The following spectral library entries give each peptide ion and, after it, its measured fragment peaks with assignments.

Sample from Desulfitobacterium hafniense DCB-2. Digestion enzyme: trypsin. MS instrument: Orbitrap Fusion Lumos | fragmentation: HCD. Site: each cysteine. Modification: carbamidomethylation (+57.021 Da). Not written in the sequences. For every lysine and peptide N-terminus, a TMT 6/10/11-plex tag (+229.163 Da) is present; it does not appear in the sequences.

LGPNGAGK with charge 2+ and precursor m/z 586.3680
* 155.082,2
* 173.150,6
* 175.157,3
* 176.160,4
* 178.250,4
* 178.257,2
* 186.154,5
* 188.160,7
* 229.187,2
* 230.171,100 intact tag
* 230.178,5
* 269.126,2 int. GPN
* 275.173,2
* 285.214,4
* 295.142,2
* 313.209,3
* 315.261,25 a1
* 343.256,24 b1
* 352.163,2
* 372.283,3 a2
* 376.278,11 y1
* 380.159,3
* 400.278,17 b2
* 433.300,21 y2
* 504.337,7 y3
* 514.359,2
* 539.342,2
* 553.350,6
* 554.352,13
* 561.360,15 y4
* 577.361,2 p-H2O(2+)
* 577.854,4 p-NH3(2+)
* 583.380,2 a4
* 600.314,2
* 611.375,7 b4
* 615.330,2
* 640.403,2 a5
* 658.378,4 y5-NH3
* 668.397,5 b5
* 671.351,3
* 674.360,2
* 675.358,2
* 675.403,7 y5
* 711.440,6 a6
* 739.435,6 b6
* 772.456,18 y6
* 792.482,2
* 793.488,6
* 796.456,4 b7
* 811.468,2
* 812.452,4 y7-NH3
* 814.467,6
* 829.478,46 y7
* 925.537,2
* 942.562,12
* 948.565,2
* 949.569,3
* 950.571,4
* 996.577,5
* 999.583,4
* 1013.601,28
* 1014.600,36
* 1016.608,19
* 1017.607,25
Assignment confidence: very likely, 90%
Alternatives: IGPNGAGK (long shot, 10%)